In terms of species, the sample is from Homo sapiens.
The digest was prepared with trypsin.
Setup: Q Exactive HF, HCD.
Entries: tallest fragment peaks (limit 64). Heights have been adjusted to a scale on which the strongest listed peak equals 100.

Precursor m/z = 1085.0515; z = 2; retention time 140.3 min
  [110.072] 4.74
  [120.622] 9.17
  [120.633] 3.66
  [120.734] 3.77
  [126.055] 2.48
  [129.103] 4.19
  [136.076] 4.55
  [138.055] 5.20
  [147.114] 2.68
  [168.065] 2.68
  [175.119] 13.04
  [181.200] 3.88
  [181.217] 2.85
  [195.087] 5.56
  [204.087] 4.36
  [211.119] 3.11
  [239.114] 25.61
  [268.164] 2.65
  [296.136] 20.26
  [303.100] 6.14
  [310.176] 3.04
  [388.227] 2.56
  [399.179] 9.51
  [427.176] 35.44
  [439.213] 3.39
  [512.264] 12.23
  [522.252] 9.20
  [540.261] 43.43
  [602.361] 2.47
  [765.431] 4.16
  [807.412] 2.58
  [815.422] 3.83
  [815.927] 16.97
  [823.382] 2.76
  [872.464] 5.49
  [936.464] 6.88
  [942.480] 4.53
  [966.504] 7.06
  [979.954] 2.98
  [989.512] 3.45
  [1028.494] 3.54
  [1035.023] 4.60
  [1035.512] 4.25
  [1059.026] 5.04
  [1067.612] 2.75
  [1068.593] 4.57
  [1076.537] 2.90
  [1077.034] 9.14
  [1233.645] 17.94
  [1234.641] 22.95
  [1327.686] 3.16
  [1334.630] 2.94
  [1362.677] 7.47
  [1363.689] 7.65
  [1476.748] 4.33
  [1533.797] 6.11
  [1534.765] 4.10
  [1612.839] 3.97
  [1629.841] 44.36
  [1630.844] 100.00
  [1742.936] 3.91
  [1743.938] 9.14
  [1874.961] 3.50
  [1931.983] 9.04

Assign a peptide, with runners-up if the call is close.
THGMLPGLEPFSHYTLNVR
Probability correct: 99%

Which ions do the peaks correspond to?
175.119 [y1], 388.227 [y3], 602.361 [y5], 765.431 [y6], 989.512 [y8], 1233.645 [y10], 1362.677 [y11], 1629.841 [y14], 815.422 [y14++], 1742.936 [y15], 239.114 [b2], 296.136 [b3], 427.176 [b4], 540.261 [b5], 807.412 [b8], 936.464 [b9], 522.252 [b5-H2O], 211.119 [a2], 399.179 [a4], 512.264 [a5], 1076.537 [p-NH3++], 195.087 [int HG], 268.164 [int LPG], 439.213 [int HGML], 110.072 [Imm-H], 136.076 [Imm-Y], 1234.641 [y10 isotope], 1363.689 [y11 isotope]